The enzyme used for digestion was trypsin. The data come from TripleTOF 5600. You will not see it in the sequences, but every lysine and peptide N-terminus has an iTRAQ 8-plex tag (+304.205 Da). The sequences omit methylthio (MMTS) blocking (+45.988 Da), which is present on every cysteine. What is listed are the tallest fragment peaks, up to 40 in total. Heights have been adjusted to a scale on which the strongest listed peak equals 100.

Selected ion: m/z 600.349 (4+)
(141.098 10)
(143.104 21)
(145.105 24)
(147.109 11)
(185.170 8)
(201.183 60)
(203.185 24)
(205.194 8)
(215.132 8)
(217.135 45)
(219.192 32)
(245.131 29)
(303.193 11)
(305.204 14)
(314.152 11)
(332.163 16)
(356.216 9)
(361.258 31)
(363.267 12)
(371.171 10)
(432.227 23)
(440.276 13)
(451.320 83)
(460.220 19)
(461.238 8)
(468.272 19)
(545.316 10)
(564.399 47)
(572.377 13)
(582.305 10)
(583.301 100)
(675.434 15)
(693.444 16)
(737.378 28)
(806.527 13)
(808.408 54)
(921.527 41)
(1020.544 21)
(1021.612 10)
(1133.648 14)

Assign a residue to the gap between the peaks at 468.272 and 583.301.
The gap amounts to 115.029; the matching residue is aspartate (D) at residue mass 115.027.

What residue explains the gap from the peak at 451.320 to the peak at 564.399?
The gap equals 113.079 and corresponds to leucine or isoleucine (L/I), which has a residue mass of 113.084.

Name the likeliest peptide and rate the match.
YDPGALVIPFSGALELK
ID confidence: almost certain

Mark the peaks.
356.216,internal LEL
440.276,a1
451.320,y1
460.220,internal PFSGA
468.272,b1
564.399,y2
583.301,b2
675.434,y3-H2O
693.444,y3
737.378,b4
806.527,y4
808.408,b5
1021.612,y7
1133.648,b8

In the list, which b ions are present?
b1, b2, b4, b5 and b8.

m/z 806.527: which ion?
For m/z 806.527, the assignment is y4: the last 4 residues (LELK), charge 1+.

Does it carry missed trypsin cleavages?
No, none.